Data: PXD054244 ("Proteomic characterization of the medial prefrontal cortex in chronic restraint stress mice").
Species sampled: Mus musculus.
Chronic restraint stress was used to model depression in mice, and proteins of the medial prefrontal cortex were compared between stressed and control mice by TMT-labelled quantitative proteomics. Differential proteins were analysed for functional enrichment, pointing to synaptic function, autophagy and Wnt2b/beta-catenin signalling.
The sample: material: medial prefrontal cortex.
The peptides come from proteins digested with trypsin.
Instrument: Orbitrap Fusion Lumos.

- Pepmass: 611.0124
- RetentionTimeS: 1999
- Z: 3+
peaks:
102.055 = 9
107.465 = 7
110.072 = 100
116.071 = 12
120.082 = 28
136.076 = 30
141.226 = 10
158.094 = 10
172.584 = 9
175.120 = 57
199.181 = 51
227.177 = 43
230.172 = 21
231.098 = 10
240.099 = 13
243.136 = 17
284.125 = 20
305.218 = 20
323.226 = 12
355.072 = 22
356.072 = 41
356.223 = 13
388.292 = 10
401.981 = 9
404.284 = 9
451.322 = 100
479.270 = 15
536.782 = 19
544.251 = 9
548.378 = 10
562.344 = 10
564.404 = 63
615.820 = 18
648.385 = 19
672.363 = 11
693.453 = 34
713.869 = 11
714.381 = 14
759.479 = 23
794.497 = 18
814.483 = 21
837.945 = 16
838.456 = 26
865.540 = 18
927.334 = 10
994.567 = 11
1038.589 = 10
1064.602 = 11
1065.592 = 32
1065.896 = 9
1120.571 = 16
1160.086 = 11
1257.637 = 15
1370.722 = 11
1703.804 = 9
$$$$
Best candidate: [+304.2071]-RIHMDDTGLTVLR
Probability correct: 99%
Elemental formula: C72[13C]7H136N22[15N]2O23S
Calculated monoisotopic mass: 1830.0106 Da
Error: +2.6 ppm
Share of listed intensity explained: 30%
Bond coverage: 8 of 12
From protein: Protein unc-13 homolog A (Unc13a, Q4KUS2)
Residues: 1667-1679
Precursor neutral mass: 1830.015 Da
Residues the ladder does not order: M4-D5, T7-G8, T10-L12
Peak assignments: 110.07 is H immonium | 158.09 is y1-17 | 175.12 is y1 | 305.22 is cleaved tag | 479.27 is b5(2+) | 536.78 is b6(2+) | 615.82 is b8(2+) | 672.36 is b9(2+) | 693.45 is b3-18 | 759.48 is y7 | 1120.57 is y10 | 1257.64 is y11 | 1370.72 is y12